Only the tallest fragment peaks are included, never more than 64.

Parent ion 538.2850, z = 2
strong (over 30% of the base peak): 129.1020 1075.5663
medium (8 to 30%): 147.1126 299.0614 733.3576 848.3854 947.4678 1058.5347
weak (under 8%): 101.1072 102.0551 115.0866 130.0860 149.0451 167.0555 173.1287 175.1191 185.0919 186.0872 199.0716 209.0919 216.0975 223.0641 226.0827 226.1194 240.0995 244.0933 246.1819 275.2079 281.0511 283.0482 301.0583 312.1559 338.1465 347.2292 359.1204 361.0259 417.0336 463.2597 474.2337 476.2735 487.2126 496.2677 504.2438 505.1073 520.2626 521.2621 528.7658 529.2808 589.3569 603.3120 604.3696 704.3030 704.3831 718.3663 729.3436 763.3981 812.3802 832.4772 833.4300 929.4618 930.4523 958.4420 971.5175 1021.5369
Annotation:
mz,ion
147.1126,y1
246.1819,y2
347.2292,y3
476.2735,y4
589.3569,y5
704.3831,y6
833.4300,y7
947.4678,y8
474.2337,y8(2+)
487.2126,b4
729.3436,b6
929.4618,b8
129.1020,y1-H2O
130.0860,y1-NH3
930.4523,y8-NH3
226.1194,b2-NH3
812.3802,b7-H2O
101.1072,a1
529.2808,parent-H2O(2+)
1075.5663,parent
359.1204,int(NED)
102.0551,E immonium
Best candidate: KNEDIETVK (99%)
Modified residues: none | Precursor mass error: -0.2 ppm | Backbone bonds with an ion: 8 of 8 | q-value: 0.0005 | Stretches of unproven order: none

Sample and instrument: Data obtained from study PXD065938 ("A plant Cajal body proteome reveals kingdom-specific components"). Organism(s): Nicotiana benthamiana. Recorded for this sample: material: leaf nuclear fractions and isolated Cajal bodies; extract: fluorescence-activated sorted nuclei and particles, crosslink reversed; method: label-free, Orbitrap Exploris 480, top20 HCD; pooled peak list. Enzyme: trypsin. The peak lists were processed by MaxQuant, which moves fragments of known charge to their 1+ m/z.